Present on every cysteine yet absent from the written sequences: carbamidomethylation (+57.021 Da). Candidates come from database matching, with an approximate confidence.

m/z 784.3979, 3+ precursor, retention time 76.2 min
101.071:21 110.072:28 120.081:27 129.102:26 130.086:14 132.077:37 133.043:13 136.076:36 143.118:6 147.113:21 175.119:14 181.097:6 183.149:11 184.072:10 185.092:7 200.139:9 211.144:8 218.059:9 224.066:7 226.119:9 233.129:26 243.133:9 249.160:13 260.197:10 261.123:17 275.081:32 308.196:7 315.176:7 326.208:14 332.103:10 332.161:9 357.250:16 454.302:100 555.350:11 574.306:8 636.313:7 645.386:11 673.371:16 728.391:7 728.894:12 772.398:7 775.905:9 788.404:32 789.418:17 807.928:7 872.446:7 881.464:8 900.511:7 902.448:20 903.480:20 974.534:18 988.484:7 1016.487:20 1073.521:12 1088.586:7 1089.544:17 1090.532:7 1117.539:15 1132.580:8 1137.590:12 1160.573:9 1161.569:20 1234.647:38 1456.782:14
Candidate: VFRGNVDNNTPYANSFTPPIK
Probability correct: 0.99
Elemental formula: C106H159N29O32
Monoisotopic mass: 2350.1706 Da
Intensity explained: 55%
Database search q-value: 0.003
Species: Mus musculus
Measured neutral mass: 2350.172 Da
Specificity: one end was not made by the enzyme
Order not fixed by the main ion series: V1-N5, A13-F16
Fragment ions: 147.11 = y1; 260.20 = y2; 357.25 = y3; 454.30 = y4; 555.35 = y5; 974.53 = y9; 1137.59 = y10; 1234.65 = y11; 574.31 = b5; 673.37 = b6; 788.40 = b7; 902.45 = b8; 1016.49 = b9; 1117.54 = b10; 129.10 = y1-18; 130.09 = y1-17; 645.39 = a6; 1089.54 = a10; 183.15 = int(PI-28); 211.14 = int(PI); 233.13 = int(PY-28); 261.12 = int(PY); 308.20 = int(PPI); 332.16 = int(PYA); 120.08 = imm. F; 136.08 = imm. Y

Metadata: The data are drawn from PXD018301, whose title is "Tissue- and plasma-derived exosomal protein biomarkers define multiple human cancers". Species in the dataset: Homo sapiens and Mus musculus. Recorded for this sample: strain: Pan02 (pancreatic cancer cell line); material: exosomes from cell culture supernatant; extract: sequential ultracentrifugation, tryptic digest. enzyme=trypsin. Fragmentation type: HCD.